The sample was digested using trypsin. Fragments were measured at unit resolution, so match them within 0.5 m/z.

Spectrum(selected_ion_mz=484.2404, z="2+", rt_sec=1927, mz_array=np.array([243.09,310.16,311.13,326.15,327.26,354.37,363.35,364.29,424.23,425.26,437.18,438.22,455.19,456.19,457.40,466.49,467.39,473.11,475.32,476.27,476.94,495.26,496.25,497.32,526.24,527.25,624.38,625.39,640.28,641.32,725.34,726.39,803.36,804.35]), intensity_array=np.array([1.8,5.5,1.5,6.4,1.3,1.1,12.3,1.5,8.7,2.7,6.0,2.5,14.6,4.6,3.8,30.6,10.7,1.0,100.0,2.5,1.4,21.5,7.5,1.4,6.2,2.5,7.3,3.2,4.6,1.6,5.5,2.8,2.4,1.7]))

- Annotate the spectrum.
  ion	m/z
y2	310.16
y3	424.23
y4	495.26
y5	624.38
y6	725.34
y6(2+)	363.35
b2	243.09
b3-18	326.15
b4-18	455.19
b5-18	526.24
b6-18	640.28
b7-18	803.36
precursor-18(2+)	475.32
y3 iso1	425.26
b4-18 iso1	456.19
y4 iso1	496.25
y5 iso1	625.39
y6 iso1	726.39

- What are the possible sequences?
  ELTEANYK, probability 99%